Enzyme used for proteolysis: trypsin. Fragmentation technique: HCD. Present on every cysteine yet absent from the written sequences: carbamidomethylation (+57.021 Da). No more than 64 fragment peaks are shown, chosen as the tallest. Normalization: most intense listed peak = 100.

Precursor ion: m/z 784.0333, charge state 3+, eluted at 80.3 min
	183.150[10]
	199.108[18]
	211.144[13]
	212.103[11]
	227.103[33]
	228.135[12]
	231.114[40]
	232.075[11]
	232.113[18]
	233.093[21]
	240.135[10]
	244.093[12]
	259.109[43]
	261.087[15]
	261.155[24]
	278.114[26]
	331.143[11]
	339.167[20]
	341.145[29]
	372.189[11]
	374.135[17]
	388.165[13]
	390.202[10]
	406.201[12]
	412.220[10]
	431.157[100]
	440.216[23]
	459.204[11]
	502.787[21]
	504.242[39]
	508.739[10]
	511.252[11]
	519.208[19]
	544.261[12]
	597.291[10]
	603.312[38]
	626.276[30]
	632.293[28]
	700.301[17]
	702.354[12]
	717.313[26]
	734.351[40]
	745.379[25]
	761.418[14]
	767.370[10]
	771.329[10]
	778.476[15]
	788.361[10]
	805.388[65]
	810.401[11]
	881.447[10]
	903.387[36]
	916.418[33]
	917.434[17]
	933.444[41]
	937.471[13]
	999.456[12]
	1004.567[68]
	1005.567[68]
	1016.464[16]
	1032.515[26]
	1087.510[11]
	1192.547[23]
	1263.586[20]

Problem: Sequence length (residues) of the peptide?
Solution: It contains 21 residues.

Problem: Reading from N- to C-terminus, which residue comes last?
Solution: Lysine, i.e. K.

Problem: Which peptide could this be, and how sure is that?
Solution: YNPENVADLAACVQAMVNENK
Probability: 99%

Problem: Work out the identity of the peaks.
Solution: 805.388: y(7) | 933.444: y(8) | 734.351: y(6) | 504.242: y(4) | 603.312: y(5) | 903.387: b(8) | 916.418: y(8)-NH3 | 626.276: int(PENVAD) | 341.145: int(NPE) | 632.293: y(11)++ | 278.114: b(2) | 1032.515: y(9) | 261.155: y(2) | 440.216: int(PENV) | 1192.547: y(10) | 1263.586: y(11) | 700.301: b(6)-NH3 | 1016.464: b(9) | 261.087: b(2)-NH3 | 388.165: int(CVQ) | 1087.510: b(10) | 459.204: int(ACVQ) | 511.252: int(PENVA) | 372.189: y(3)-H2O | 331.143: int(ACV) | 788.361: b(7) | 390.202: y(3) | 771.329: b(7)-NH3

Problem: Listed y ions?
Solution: y2, y3, y4, y5, y6, y7, y8, y9, y10 and y11.

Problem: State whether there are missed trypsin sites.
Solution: No missed cleavages.

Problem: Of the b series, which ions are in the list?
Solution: b2, b7, b8, b9 and b10.

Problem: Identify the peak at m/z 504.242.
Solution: The ion at m/z 504.242 is y(4), corresponding to the last 4 residues (NENK), charge 1+.